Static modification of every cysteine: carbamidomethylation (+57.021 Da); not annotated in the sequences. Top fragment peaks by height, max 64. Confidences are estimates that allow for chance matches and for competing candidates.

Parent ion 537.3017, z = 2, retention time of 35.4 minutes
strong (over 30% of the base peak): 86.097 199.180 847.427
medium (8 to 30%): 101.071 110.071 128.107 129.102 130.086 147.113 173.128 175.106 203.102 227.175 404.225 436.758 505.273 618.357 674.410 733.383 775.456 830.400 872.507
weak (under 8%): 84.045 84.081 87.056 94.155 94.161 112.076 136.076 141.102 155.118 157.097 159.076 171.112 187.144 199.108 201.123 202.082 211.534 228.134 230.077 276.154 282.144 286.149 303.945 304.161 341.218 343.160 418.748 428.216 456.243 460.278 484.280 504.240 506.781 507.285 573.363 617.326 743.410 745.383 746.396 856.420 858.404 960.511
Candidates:
1. LINDLTTQR (very strong, 99%)
Precursor error: +1.1 ppm
Intensity explained: 57%
Bonds covered: 6 of 8
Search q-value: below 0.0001
Protein: Myosin-2 (Myh2, G3UW82)
Position in protein: 1276-1284
Species: Mus musculus
Observed mass: 1072.589 Da
Order taken from the database: T7-R9
Annotation:
  84.045 immonium Q-NH3
  86.097 immonium L/I
  87.056 immonium N
  101.071 immonium Q
  199.180 a2
  202.082 internal-ND-CO
  227.175 b2
  228.134 internal-IN
  230.077 internal-ND
  286.149 y2-NH3
  341.218 b3
  343.160 internal-IND
  404.225 y3
  456.243 b4
  505.273 y4
  618.357 y5
  733.383 y6
  830.400 y7-NH3
  847.427 y7
  960.511 y8
Probable second peptide in the scan: TTPTTLALEK (2+), giving y1 147.113, b2 203.102, y2 276.154, y4 460.278, y5 573.363, y6 674.410, y7 775.456, y8 872.507

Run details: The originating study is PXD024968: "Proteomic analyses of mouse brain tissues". The specimen is from Mus musculus. Proteins were cut into peptides with trypsin. These are HCD spectra acquired on Q Exactive HF.